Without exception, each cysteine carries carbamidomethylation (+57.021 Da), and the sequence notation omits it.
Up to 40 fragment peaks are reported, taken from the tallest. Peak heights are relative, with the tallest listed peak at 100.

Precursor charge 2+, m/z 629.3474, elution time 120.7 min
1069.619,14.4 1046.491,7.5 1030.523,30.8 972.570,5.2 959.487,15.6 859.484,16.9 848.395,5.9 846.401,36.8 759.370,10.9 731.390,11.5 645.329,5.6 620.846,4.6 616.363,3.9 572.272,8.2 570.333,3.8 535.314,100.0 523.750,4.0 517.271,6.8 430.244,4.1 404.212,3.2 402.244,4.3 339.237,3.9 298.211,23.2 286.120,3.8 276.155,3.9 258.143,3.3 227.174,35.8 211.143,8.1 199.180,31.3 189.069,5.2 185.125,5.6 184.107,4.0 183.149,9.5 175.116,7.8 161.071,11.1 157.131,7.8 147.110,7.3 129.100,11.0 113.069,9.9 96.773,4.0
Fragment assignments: 276.155 is y2 | 404.212 is y3 | 616.363 is y5 | 731.390 is y6 | 859.484 is y7 | 430.244 is y7^2+ | 972.570 is y8 | 1069.619 is y9 | 535.314 is y9^2+ | 189.069 is b2 | 286.120 is b3 | 258.143 is y2-H2O | 161.071 is a2 | 339.237 is int PLK
Assignment: GMPLKDVIQEK [0.99]
Modifications: none
Molecular formula: C55H96N14O17S
Calculated monoisotopic mass: 1256.6799 Da
Mass error: +0.3 ppm
Explained intensity: 38%
Backbone bonds with an ion: 7 of 10
Observed mass: 1256.680 Da
Termini: one end was not made by the enzyme

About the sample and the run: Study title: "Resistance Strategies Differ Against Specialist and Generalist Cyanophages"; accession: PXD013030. The sample: organism: Synechococcus; treatment: cyanophage infection. The proteins were cleaved with trypsin. Which instrument and fragmentation? Q Exactive and HCD.